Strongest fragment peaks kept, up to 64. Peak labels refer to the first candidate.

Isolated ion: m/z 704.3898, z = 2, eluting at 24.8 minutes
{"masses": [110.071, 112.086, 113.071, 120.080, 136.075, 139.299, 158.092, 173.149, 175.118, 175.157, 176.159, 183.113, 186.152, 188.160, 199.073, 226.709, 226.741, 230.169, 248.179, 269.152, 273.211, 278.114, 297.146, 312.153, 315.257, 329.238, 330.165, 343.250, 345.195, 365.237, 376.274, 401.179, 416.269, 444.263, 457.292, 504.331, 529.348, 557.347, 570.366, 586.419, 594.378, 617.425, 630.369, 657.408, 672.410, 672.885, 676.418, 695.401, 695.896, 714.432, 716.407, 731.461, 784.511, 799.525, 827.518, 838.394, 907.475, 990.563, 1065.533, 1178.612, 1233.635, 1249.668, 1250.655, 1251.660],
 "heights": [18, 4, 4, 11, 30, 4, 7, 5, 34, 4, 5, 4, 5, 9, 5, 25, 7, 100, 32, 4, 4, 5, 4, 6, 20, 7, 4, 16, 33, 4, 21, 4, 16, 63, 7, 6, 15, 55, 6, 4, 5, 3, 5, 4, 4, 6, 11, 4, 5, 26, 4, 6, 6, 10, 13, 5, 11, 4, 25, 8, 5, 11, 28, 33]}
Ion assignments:
  175.118 y1 +R
  838.394 y7
  1065.533 y10 +GGL
  343.250 b1 +(tmt)-I
  457.292 b3 +GG
  570.366 b4 +L
  657.408 b5 +S
  714.432 b6 +G
  827.518 b7 +I
  990.563 b8 +Y
  1233.635 b10 +NE
  158.092 y1-NH3
  401.179 y3-NH3
  315.257 a1
  799.525 a7
  695.401 precursor-H2O++
  695.896 precursor-NH3++
  112.086 imm. R-NH3
  136.075 imm. Y
  230.169 intact tag
Proposed peptide: (tmt)-IGGLSGIYNER
Est. probability: 0.99
Modified residues: a TMT 6/10/11-plex tag on the N-terminus; Formula: C59[13C]4H103N16[15N]O19; Intensity explained: 38%; Backbone bonds with an ion: 8 of 10; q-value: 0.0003; Neutral mass: 1406.765 Da; Residues whose order the peaks leave open: N9-E10

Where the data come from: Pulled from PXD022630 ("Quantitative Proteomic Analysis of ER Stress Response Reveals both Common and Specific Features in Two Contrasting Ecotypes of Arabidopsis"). The sample was prepared from Arabidopsis thaliana. Whole 9-day-old seedlings treated 12 h with 5 µg/mL tunicamycin or untreated; urea lysis, TCA precipitation, trypsin digestion, TMT labelling, high-pH reverse-phase fractionation, nanoLC-MS/MS on Q Exactive Plus. Conditions of this sample: material: whole seedlings. The proteins were cleaved with trypsin. These are HCD spectra.